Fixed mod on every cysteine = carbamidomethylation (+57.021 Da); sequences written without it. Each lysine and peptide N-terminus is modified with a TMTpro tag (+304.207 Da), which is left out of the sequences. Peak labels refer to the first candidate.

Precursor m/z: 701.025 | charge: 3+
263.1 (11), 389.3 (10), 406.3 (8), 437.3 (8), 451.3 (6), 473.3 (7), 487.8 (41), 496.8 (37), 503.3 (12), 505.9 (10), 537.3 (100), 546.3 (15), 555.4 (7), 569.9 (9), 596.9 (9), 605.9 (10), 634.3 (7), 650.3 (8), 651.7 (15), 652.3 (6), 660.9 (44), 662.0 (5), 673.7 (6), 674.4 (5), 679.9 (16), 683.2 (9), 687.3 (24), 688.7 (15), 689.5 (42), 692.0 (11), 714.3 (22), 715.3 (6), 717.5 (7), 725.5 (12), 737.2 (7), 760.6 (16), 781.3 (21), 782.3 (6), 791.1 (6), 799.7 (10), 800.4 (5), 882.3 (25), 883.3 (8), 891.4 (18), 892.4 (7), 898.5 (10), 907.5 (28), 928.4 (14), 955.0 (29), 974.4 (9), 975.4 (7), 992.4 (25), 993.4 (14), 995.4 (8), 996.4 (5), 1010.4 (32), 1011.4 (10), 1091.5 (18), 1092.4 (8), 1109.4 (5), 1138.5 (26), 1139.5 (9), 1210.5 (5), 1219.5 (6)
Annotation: {"y3": 389.3, "b6 2+ or y8-H2O 2+": 496.8, "y4": 503.3, "y8 2+": 505.9, "b7-H2O 2+": 537.3, "b7 2+ or y9-H2O 2+": 546.3, "y9 2+": 555.4, "y10-H2O 2+": 596.9, "y10 2+": 605.9, "y5": 650.3, "b9 2+": 660.9, "b10-H2O 2+": 717.5, "y6": 781.3, "y6 M+1": 782.3, "b11 2+": 799.7, "y7": 882.3, "y7 M+1": 883.3, "b5": 891.4, "b5 M+1": 892.4, "b13-H2O 2+": 898.5, "b13 2+": 907.5, "b14-H2O 2+": 955.0, "b6-H2O": 974.4, "b6": 992.4, "b6 M+1": 993.4, "y8": 1010.4, "y8 M+1": 1011.4, "b7 or y9-H2O": 1091.5, "y9": 1109.4, "y10": 1210.5, "b8": 1219.5}
Candidates, best first:
* QEESITVQTMM[Oxidation]NTLR: uncertain, 50%
* QEESITVQTM[Oxidation]MNTLR: uncertain, 50%
The doubt is over which residue is modified.
Protein: Secernin-1 (SCRN1, Q12765)
Position in protein: 245-259

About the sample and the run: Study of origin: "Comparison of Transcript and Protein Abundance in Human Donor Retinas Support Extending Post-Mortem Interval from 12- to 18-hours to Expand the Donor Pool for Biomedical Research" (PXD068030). Sample source (organism): Homo sapiens. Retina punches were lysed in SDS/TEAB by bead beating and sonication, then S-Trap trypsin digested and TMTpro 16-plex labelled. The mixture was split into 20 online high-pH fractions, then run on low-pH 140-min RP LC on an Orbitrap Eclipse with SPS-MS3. Sample details: material: retina (macular punch inferior to fovea); mixed in multiplex: post-mortem interval 12 h and 18 h, 7 donors; fraction: high pH fraction 25% acetonitrile. The peptides result from digestion with trypsin. Instrument: Orbitrap Eclipse, CID. Fragment masses are of low resolution, good to about 0.5 m/z.